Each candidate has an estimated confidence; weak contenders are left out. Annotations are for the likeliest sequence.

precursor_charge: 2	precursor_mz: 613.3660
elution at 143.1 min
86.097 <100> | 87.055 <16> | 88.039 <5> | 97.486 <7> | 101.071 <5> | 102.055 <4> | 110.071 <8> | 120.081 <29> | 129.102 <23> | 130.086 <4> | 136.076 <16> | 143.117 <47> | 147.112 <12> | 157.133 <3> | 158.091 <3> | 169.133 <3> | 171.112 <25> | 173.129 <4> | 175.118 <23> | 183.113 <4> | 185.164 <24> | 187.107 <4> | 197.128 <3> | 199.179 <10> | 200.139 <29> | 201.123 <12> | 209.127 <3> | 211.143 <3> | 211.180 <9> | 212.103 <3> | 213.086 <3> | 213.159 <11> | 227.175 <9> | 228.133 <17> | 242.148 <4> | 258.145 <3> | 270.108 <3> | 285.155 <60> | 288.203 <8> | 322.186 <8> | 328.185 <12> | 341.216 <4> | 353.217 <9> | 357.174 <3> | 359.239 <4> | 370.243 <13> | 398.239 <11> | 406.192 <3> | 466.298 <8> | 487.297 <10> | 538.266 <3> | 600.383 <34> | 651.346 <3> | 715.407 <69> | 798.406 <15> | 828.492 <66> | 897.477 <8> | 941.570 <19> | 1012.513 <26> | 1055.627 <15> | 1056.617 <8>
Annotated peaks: immonium L/I = 86.097, immonium N = 87.055, immonium D = 88.039, immonium Q = 101.071, a_2 = 143.117, y_1-NH3 = 158.091, b_2 = 171.112, y_1 = 175.118, internal-LI-CO = 199.179, internal-IN-CO = 200.139, internal-LI = 227.175, internal-IN = 228.133, internal-LQ = 242.148, b_3 = 285.155, y_2 = 288.203, internal-INL = 341.216, internal-DLQ = 357.174, y_3 = 359.239, a_4 = 370.243, b_4 = 398.239, y_4 = 487.297, y_5 = 600.383, y_6 = 715.407, y_7 = 828.492, y_8 = 941.570, y_9 = 1055.627
Candidates, best first:
#1 GINLIDLQALR (confidence 99%)
Mods: none; Molecular formula: C54H96N16O16; Mass error: -1.3 ppm; Bond coverage: 9 of 10; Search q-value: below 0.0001; Protein match: Uncharacterized protein YBL086C (YBL086C, P38177); Protein's organism: Saccharomyces cerevisiae

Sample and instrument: Organism(s): Saccharomyces cerevisiae. Conditions of this sample: material: whole cell lysate, affinity pulldown eluate; medium: YPD; time: mid-exponential phase. Digestion protease: trypsin. The measurements were made on Q Exactive.